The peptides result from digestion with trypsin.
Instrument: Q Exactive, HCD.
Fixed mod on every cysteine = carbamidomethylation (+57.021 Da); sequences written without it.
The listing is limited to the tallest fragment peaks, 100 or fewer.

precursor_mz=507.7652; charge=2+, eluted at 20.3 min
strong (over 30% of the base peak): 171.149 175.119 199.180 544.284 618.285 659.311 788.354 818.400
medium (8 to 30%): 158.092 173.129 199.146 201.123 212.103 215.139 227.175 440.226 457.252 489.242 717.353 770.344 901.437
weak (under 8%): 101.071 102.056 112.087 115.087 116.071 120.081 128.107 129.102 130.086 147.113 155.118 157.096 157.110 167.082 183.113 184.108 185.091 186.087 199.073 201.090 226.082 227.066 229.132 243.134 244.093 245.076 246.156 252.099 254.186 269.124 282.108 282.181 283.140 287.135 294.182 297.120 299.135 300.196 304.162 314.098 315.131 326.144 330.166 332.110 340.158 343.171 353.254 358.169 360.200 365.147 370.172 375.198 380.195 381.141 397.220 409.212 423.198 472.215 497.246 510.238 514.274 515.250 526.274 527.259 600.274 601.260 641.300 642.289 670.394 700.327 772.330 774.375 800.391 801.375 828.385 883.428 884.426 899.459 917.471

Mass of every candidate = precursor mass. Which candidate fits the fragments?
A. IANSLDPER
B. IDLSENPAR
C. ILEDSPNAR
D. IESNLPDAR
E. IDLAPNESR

It's C: ILEDSPNAR. Ion matches (b and y): 3 for A, 5 for B, 10 for C, 5 for D and 2 for E.

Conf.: near certain
Matched peaks: 175.119 -> y1, 246.156 -> y2, 360.200 -> y3, 457.252 -> y4, 229.132 -> y4²⁺, 544.284 -> y5, 659.311 -> y6, 788.354 -> y7, 901.437 -> y8, 227.175 -> b2, 157.110 -> y1-H2O, 158.092 -> y1-NH3, 343.171 -> y3-NH3, 440.226 -> y4-NH3, 526.274 -> y5-H2O, 527.259 -> y5-NH3, 641.300 -> y6-H2O, 642.289 -> y6-NH3, 770.344 -> y7-H2O, 883.428 -> y8-H2O, 199.180 -> a2, 157.096 -> internal SP-CO, 167.082 -> internal SP-H2O, 184.108 -> internal PN-CO, 185.091 -> internal SP, 186.087 -> internal NA, 212.103 -> internal PN, 215.139 -> internal LE-CO, 227.066 -> internal ED-H2O, 243.134 -> internal LE, 245.076 -> internal ED, 283.140 -> internal PNA, 299.135 -> internal SPN, 314.098 -> internal EDS-H2O, 332.110 -> internal EDS, 370.172 -> internal SPNA, 102.056 -> imm. E, 112.087 -> imm. R-NH3